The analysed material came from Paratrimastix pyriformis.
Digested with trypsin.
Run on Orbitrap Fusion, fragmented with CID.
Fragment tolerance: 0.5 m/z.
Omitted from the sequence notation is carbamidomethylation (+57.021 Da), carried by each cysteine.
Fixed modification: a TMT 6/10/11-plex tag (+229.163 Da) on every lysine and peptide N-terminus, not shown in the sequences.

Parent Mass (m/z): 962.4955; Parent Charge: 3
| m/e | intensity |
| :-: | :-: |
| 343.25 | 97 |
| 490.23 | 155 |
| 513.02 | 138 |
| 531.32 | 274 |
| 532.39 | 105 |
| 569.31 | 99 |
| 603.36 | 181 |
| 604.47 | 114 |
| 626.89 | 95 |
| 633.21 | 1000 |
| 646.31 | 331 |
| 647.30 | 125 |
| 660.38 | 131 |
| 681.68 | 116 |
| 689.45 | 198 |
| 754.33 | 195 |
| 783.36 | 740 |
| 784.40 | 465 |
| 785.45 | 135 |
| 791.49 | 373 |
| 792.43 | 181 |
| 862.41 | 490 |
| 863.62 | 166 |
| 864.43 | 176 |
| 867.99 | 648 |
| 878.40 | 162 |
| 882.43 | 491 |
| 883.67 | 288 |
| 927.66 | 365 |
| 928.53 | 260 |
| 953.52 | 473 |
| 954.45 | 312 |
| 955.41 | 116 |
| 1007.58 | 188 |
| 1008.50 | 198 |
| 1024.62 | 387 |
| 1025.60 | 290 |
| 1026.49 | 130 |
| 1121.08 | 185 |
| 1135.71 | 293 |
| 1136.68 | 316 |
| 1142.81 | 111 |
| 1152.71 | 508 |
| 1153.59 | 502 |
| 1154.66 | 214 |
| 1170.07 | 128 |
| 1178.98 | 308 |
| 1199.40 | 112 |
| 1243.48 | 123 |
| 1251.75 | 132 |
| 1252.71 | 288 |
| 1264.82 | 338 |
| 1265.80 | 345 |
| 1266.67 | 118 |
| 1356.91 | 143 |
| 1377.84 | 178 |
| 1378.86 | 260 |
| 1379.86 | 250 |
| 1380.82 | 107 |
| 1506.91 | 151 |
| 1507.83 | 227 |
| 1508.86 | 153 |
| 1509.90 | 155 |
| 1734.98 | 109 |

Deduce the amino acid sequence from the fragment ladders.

With a charge of 3+, the precursor at m/z 962.4955 amounts to 2884.465 Da as a neutral molecule.

y series, C-terminal residue first, counted from water plus a proton (19.018):
y? 531.32: +512.30 = a stretch of undetermined residues
y? 646.31: +114.99 = D
y? 783.36: +137.05 = H
y? 882.43: +99.07 = V
y? 953.52: +71.09 = A
y? 1024.62: +71.10 = A
y? 1152.71: +128.09 = Q
y? 1251.75: +99.04 = V
Step from the last y ion to MH+: 1633.72 = a stretch of undetermined residues

b series (read from the N-terminus; start 1.007, a proton):
b1 343.25: +342.24 = L/I with the terminal +229.16
b2 490.23: +146.98 = F
b3 603.36: +113.13 = L/I
b4 660.38: +57.02 = G
b5 791.49: +131.11 = M
b6 878.40: +86.91 = S
b7 1007.58: +129.18 = E
b8 1135.71: +128.13 = Q
b9 1264.82: +129.11 = E
b10 1377.84: +113.02 = L/I
b11 1506.91: +129.07 = E

Given the precursor mass, the b ion at 1506.91 and the y ion at 1251.75 break bonds that are 127.82 apart: Q

From these steps alone: LFLGMSEQELEQVQAAVHD<512.30>. Any L could be I.

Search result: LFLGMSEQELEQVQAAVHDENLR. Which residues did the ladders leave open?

ENLR accounts for the 512.30 gap (calc. 512.271).
Total: 2884.459 Da calculated, 2884.465 Da from the precursor.

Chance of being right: 0.99
Marked peaks: 531.32 is y4, 646.31 is y5, 783.36 is y6, 882.43 is y7, 953.52 is y8, 1024.62 is y9, 513.02 is y9^2, 1152.71 is y10, 1251.75 is y11, 343.25 is b1, 490.23 is b2, 603.36 is b3, 660.38 is b4, 791.49 is b5, 878.40 is b6, 1007.58 is b7, 1135.71 is b8, 1264.82 is b9, 1377.84 is b10, 689.45 is b10^2, 1506.91 is b11, 864.43 is y7-H2O, 532.39 is y4+i, 647.30 is y5+i, 784.40 is y6+i, 792.43 is b5+i, 954.45 is y8+i, 1025.60 is y9+i